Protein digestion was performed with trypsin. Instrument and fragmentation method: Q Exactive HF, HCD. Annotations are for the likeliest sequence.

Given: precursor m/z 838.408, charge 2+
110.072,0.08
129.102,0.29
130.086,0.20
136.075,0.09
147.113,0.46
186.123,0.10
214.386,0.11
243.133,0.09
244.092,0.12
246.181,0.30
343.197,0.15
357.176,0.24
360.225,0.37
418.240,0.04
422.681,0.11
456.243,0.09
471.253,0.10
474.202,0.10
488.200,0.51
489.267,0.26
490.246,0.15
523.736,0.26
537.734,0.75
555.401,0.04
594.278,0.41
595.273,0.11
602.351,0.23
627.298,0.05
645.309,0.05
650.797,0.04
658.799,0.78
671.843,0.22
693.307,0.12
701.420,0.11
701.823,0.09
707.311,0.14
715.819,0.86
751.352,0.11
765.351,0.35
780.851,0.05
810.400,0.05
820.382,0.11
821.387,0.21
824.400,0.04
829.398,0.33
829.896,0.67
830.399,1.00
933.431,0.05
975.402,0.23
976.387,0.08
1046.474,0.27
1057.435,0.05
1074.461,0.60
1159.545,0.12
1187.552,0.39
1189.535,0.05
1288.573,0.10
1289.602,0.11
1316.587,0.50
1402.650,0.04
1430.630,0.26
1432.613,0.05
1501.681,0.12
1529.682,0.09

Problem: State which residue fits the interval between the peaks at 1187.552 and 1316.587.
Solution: The difference is 129.035, which corresponds to glutamate (E), residue mass 129.043.

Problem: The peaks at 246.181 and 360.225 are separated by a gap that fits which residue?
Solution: The difference is 114.044, which corresponds to asparagine (N), residue mass 114.043.

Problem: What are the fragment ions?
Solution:
| m/z | ion |
|---|---|
| 830.399 | precursor-NH3^2+i |
| 715.819 | b12^2 |
| 658.799 | b11^2 |
| 537.734 | b9^2 |
| 829.896 | precursor-NH3^2 |
| 1074.461 | b9 |
| 488.200 | b8^2 |
| 1316.587 | b11 |
| 147.113 | y1 |
| 594.278 | b10^2 |
| 1187.552 | b10 |
| 360.225 | y3 |
| 765.351 | b13^2 |
| 829.398 | precursor-H2O^2 |
| 246.181 | y2 |
| 129.102 | y1-H2O |
| 1046.474 | a9 |
| 1430.630 | b12 |
| 489.267 | y4 |
| 357.176 | LEN internal |
| 975.402 | b8 |
| 602.351 | y5 |
| 671.843 | y11^2 |
| 130.086 | y1-NH3 |
| 343.197 | y3-NH3 |
| 490.246 | b4 |
| 707.311 | b12-NH3^2 |
| 1159.545 | a10 |
| 244.092 | EN internal |
| 422.681 | b7^2 |
| 701.420 | y6 |
| 471.253 | y4-H2O |
| 243.133 | LE internal |
| 456.243 | VLEN internal |
| 110.072 | Imm-H |
| 627.298 | b5 |
| 1057.435 | b9-NH3 |

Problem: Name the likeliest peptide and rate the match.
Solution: AFDRHCNMVLENVK
Confidence: 99%

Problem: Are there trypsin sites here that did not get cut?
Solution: After R4; 1 in total.